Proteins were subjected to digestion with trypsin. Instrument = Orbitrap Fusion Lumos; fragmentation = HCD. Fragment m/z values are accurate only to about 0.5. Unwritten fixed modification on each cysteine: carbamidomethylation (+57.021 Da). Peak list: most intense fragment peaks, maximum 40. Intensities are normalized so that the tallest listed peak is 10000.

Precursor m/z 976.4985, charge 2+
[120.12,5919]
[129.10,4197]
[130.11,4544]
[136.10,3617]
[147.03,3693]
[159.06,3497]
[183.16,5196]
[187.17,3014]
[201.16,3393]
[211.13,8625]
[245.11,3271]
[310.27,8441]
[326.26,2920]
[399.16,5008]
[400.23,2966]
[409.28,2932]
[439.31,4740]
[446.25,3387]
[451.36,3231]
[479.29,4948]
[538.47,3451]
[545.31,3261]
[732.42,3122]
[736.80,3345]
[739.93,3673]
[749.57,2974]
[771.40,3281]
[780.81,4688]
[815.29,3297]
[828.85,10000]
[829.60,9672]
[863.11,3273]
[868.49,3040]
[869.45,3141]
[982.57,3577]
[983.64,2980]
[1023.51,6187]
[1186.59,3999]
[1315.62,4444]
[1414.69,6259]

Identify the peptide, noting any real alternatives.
{"DIPLVVEYSFEDVGEIK": "99%"}

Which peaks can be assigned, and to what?
ion	m/z
b2-H2O	211.13
y12	1414.69
y9	1023.51
F immonium	120.12
b4	439.31
y11	1315.62
y1-H2O	129.10
y10	1186.59
y1	147.03
Y immonium	136.10
b5	538.47
a2	201.16
y4	446.25
y5	545.31
b3	326.26

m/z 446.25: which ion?
m/z 446.25 corresponds to y4, i.e. the last 4 residues (GEIK), charge 1+.